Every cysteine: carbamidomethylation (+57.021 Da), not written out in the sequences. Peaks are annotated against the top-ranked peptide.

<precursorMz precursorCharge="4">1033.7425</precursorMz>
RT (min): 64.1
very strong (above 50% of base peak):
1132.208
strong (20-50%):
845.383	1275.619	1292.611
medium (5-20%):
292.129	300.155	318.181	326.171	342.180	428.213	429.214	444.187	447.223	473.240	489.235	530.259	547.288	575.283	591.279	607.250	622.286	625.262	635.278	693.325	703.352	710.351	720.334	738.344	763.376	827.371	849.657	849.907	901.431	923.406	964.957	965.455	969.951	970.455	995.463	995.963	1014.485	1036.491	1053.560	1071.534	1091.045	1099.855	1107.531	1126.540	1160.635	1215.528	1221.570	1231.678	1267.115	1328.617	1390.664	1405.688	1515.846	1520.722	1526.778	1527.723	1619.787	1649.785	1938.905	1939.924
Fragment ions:
y(5) 635.278
y(6) 763.376
y(7) 923.406
y(8) 1036.491
y(9) 1107.531
y(10) 1221.570
y(11) 1292.611
y(12) 1405.688
y(12)++ 703.352
y(13) 1520.722
y(14) 1619.787
y(17) 1938.905
y(17)++ 969.951
y(23)++ 1275.619
y(25)++ 1390.664
y(29)+++ 1099.855
y(30)+++ 1132.208
b(3) 318.181
b(4) 447.223
b(6) 575.283
b(7) 738.344
y(23)-NH3++ 1267.115
b(4)-H2O 429.214
b(7)-H2O 720.334
a(6) 547.288
a(7) 710.351
GAY internal 292.129
GIE internal 300.155
PPF internal 342.180
y(17)++ isotope 970.455
y(17) isotope 1939.924
Peptide: FGIEGAYPPFSWTEPSGELKGFDVDIANALCKEMEAR
Reliability: 99%
Not ruled out: none close
Chemical formula: C186H275N45O58S2
Theoretical neutral mass: 4130.9394 Da
Precursor error: +0.4 ppm
Share of listed intensity explained: 57%
Cleavages seen: 18 of 36
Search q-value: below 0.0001
Neutral mass: 4130.941 Da

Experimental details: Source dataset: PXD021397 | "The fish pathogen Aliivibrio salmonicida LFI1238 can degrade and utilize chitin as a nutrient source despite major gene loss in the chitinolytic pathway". This sample is of Aliivibrio salmonicida LFI1238 origin. Sample details: strain: LFI1238; medium: minimal medium with 1% beta-chitin as sole carbon source; time: mid-exponential phase. The peptides come from proteins digested with trypsin. The spectra come from Q Exactive, and fragmentation was by HCD.